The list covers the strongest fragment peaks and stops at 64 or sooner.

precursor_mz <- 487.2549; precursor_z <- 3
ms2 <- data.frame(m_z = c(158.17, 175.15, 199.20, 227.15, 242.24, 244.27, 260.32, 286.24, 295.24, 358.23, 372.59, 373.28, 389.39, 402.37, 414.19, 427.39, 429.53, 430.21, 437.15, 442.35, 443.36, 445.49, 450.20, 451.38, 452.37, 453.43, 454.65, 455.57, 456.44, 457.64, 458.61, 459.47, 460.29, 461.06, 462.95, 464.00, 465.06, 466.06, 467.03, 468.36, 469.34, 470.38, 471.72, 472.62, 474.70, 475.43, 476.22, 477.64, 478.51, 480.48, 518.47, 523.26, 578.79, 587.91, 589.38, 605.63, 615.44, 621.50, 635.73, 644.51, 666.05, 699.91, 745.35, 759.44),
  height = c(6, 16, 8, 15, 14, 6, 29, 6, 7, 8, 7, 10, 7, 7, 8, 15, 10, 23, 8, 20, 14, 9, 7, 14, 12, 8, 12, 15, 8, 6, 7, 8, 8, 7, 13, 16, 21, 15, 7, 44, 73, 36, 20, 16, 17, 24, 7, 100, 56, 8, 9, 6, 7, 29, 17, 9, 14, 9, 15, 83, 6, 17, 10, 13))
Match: ATIERDGQAETLR (high, 99%)
PTMs: none
Formula: C59H102N20O23
Theoretical neutral mass: 1458.7427 Da
Bond coverage: 8 of 12
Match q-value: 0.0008
Peak identities: 644.51 (y11++); 587.91 (y10++); 471.72 (b9++); 589.38 (y5); 175.15 (y1); 445.49 (y8++); 518.47 (y4); 389.39 (y3); 295.24 (y5++); 523.26 (y9++); 158.17 (y1-NH3)

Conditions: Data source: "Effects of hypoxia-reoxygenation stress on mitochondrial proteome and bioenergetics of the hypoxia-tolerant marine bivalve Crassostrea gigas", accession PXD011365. Taxon: Magallana gigas. Sample conditions: material: gill mitochondria. The peptides come from proteins digested with trypsin. Dissociation method: CID. The fragment scans are low resolution (about ±0.5 m/z).